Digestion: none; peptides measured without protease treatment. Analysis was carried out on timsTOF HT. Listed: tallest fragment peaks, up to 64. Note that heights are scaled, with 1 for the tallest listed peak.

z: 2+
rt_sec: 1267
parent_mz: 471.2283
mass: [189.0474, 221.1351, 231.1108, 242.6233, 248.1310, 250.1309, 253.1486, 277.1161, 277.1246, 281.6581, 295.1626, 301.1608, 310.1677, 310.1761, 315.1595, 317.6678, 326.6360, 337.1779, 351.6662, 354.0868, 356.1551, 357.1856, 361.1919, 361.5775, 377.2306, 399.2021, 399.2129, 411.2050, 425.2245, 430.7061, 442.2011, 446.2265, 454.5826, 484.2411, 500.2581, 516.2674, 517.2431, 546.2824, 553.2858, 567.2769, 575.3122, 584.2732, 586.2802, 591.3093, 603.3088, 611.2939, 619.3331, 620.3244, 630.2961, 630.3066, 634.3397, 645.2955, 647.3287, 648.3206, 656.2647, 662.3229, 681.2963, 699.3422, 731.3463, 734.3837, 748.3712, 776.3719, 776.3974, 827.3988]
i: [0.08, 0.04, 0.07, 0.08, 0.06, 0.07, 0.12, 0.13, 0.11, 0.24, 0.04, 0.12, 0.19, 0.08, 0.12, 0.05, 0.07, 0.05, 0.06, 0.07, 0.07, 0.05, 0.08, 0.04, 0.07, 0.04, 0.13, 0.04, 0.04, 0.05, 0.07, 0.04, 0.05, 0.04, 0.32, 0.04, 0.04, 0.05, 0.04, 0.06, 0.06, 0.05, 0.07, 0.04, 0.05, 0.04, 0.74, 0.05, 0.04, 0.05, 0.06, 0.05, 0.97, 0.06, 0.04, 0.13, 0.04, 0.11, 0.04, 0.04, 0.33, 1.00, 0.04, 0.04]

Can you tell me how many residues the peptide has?
The peptide is 8 residues long.

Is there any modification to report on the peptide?
No modifications to list.

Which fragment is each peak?
442.2011 y3, 699.3422 y5, 827.3988 y6, 399.2129 b4, 500.2581 b5, 647.3287 b6, 776.3719 b7, 277.1161 y2-H2O, 630.2961 b6-NH3, 315.1595 b6-H2O(2+), 619.3331 a6

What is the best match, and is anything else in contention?
1) GGQRTFEF | 99%

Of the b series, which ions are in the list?
b4, b5, b6 and b7.

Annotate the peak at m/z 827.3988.
mz=827.3988; ion=y6; description=the last 6 residues (QRTFEF), charge 1+